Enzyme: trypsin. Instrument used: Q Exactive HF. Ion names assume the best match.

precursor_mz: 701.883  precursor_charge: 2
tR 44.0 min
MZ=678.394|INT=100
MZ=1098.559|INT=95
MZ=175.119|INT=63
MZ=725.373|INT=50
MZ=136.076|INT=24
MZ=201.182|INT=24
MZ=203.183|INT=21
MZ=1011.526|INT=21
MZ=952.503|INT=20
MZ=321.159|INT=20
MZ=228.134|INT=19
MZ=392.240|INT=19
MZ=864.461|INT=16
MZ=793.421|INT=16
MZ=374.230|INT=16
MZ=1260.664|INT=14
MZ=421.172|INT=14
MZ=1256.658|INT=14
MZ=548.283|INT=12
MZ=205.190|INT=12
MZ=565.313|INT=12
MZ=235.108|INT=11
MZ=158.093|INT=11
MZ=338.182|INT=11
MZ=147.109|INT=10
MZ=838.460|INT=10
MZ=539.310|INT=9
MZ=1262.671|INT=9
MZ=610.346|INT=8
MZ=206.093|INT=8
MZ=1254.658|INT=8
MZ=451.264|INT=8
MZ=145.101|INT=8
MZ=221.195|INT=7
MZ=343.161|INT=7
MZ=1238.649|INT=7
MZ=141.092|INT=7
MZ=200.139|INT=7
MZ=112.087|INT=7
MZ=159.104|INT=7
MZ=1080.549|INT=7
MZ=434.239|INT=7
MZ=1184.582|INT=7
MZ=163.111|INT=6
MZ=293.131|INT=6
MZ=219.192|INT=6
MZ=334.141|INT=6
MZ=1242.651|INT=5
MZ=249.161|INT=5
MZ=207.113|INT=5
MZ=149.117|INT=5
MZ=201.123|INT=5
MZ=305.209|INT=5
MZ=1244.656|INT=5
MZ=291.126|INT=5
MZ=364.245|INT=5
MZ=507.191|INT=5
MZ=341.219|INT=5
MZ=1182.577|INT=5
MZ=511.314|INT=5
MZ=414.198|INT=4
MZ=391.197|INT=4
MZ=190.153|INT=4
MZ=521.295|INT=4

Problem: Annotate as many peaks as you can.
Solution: [(112.09, "Imm-R-NH3"), (136.08, "Imm-Y"), (158.09, "y1-NH3"), (175.12, "y1"), (200.14, "int. IN-CO"), (228.13, "int. IN"), (321.16, "y2-NH3"), (334.14, "int. FAD"), (338.18, "y2"), (341.22, "int. INL"), (343.16, "int. DIN"), (364.25, "a1"), (391.20, "int. NLY"), (392.24, "b1"), (414.20, "int. ADIN"), (434.24, "y3-NH3"), (451.26, "y3"), (511.31, "a2"), (521.30, "b2-H2O"), (539.31, "b2"), (548.28, "y4-NH3"), (565.31, "y4"), (610.35, "b3"), (678.39, "y5"), (725.37, "b4"), (793.42, "y6"), (838.46, "b5"), (864.46, "y7"), (952.50, "b6"), (1011.53, "y8")]

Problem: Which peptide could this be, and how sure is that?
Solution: {"(+304.21)-SFADINLYR": "firm"}

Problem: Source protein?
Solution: NRAS proto-onco, GTPase (NRAS, A0A8C2RMB5), residues 89 to 97.

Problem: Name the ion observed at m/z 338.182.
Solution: mz=338.182; ion=y2; description=the last 2 residues (YR), charge 1+

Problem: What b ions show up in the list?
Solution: b1, b2, b3, b4, b5 and b6.

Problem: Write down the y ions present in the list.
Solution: y1, y2, y3, y4, y5, y6, y7 and y8.